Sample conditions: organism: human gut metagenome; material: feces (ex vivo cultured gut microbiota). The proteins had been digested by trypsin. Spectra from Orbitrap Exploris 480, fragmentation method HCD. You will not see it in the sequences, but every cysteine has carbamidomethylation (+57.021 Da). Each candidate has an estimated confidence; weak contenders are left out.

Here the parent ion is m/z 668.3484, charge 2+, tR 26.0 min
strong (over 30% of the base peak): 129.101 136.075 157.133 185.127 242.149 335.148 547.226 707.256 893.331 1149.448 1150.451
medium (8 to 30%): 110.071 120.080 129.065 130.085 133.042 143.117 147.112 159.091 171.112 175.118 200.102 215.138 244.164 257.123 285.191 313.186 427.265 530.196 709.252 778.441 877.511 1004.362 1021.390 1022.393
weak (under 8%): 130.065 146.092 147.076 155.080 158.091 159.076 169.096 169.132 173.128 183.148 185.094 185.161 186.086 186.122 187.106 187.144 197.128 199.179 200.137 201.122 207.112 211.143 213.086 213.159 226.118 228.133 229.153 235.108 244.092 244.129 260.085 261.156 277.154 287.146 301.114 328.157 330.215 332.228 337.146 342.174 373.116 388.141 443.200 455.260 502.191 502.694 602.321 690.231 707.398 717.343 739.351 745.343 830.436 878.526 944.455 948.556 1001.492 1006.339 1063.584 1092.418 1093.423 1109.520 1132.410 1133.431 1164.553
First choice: TGNDAVAEFVGKK, 90%
Modifications: none | Formula: C58H94N16O20 | Residues whose order the peaks leave open: T1-G2, E8-V10, G11-K12
Identified fragments: 120.080 = imm F, 129.101 = y1-H2O, 130.085 = y1-NH3, 147.112 = y1, 159.076 = b2, 332.228 = y3, 388.141 = b4, 707.398 = y6, 778.441 = y7, 877.511 = y8, 948.556 = y9, 1063.584 = y10